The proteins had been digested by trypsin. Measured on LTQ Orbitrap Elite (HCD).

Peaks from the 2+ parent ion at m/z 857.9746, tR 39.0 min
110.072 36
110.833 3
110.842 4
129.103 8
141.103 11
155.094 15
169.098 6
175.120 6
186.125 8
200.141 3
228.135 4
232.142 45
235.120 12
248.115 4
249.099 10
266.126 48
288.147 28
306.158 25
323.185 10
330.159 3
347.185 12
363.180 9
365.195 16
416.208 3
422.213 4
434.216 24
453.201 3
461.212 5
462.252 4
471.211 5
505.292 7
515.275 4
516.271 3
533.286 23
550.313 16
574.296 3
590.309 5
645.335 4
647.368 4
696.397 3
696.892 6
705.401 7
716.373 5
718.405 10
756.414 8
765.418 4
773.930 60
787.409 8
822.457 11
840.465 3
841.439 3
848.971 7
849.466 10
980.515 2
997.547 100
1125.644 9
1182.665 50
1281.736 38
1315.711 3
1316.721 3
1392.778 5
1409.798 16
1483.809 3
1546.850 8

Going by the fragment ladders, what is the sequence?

The 2+ precursor at m/z 857.9746 corresponds to a neutral mass of 1713.935 Da.

The y series goes from the C-terminus, and its starting value is water plus a proton (19.018):
y1 175.120: +156.102 = R
y2 232.142: +57.022 = G
y4 461.212: +229.070 = a gap consistent with D + N
y5 574.296: +113.084 = L/I
y6 645.335: +71.039 = A
y7 716.373: +71.038 = A
y8 787.409: +71.036 = A
y10 997.547: +210.138 = a gap consistent with L/I + P
y11 1125.644: +128.097 = K
y12 1182.665: +57.021 = G
y13 1281.736: +99.071 = V
y14 1409.798: +128.062 = Q
y15 1546.850: +137.052 = H
Delta mass, final y ion to intact peptide (MH+): 168.09 = a gap consistent with A + P

The b series is read from the N-terminus and starts from a proton (1.007):
b2 169.098: +168.091 = a gap consistent with A + P
b3 306.158: +137.060 = H
b4 434.216: +128.058 = Q
b5 533.286: +99.070 = V
b6 590.309: +57.023 = G
b7 718.405: +128.096 = K
b 1483.809: +765.404 = a gap, not read here
Step from the last b ion to MH+ less water: 213.12 = a gap consistent with G + R, or N + V

Sequence with mass gaps: [168.091]HQVGK[210.138]AAAL[229.070]GR. Mass does not tell L from I, so L stands for either.

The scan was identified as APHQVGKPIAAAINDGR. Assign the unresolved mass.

AP accounts for the 168.091 gap (calc. 168.090).
PI accounts for the 210.138 gap (calc. 210.137).
ND accounts for the 229.070 gap (calc. 229.070).
Total: 1713.927 Da calculated, 1713.935 Da from the precursor.

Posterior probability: 99%
Ions assigned: imm(H) at 110.072, a2 at 141.103, b2 at 169.098, y1 at 175.120, int(GK) at 186.125, int(QV-CO) at 200.141, int(QV) at 228.135, y2 at 232.142, int(PH) at 235.120, int(HQ) at 266.126, b3-H2O at 288.147, b3 at 306.158, int(PHQ) at 363.180, int(HQV) at 365.195, b4-H2O at 416.208, int(HQVG) at 422.213, b4 at 434.216, y4 at 461.212, a5 at 505.292, b5-H2O at 515.275, b5 at 533.286, y5 at 574.296, b6 at 590.309, y6 at 645.335, int(PHQVGK) at 647.368, y14-H2O++ at 696.397, y14-NH3++ at 696.892, y14++ at 705.401, y7 at 716.373, b7 at 718.405, y15-NH3++ at 765.418, y15++ at 773.930, y8 at 787.409, y16++ at 822.457, precursor-H2O++ at 848.971, precursor-NH3++ at 849.466, y10-NH3 at 980.515, y10 at 997.547, y11 at 1125.644, y12 at 1182.665, y13 at 1281.736, y14-NH3 at 1392.778, y14 at 1409.798, b15 at 1483.809, y15 at 1546.850